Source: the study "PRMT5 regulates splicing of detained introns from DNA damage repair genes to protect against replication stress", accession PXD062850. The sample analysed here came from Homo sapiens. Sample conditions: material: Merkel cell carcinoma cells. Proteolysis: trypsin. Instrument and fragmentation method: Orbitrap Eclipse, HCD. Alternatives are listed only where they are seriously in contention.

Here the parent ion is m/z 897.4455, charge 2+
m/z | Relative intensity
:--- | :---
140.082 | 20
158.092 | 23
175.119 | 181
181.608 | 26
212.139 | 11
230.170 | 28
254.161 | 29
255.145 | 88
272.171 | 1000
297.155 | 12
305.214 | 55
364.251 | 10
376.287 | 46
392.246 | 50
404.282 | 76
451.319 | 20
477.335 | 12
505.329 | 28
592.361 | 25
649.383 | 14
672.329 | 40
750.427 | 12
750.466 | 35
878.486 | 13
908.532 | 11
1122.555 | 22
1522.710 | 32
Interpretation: [TMTpro]-SLSGTQEDGLDDPR (confidence 0.99)
Precursor mass error: +0.0 ppm
Matched intensity: 85%
Source protein: Alpha-2-macroglobulin receptor-associated protein (LRPAP1, P30533)
Protein positions: 137-150
Peptide ends: one end was not made by the enzyme
Order not shown by the fragments: E7-D8, G9-D12
Annotated peaks: 175.119 is y1 +R; 272.171 is y2 +P; 672.329 is y6; 392.246 is b1 +[TMTpro]-S; 505.329 is b2 +L; 592.361 is b3 +S; 649.383 is b4 +G; 750.427 is b5 +T; 878.486 is b6 +Q; 1122.555 is b8 +ED; 1522.710 is b12; 158.092 is y1-NH3; 254.161 is y2-H2O; 255.145 is y2-NH3; 364.251 is a1; 477.335 is a2; 305.214 is tag ion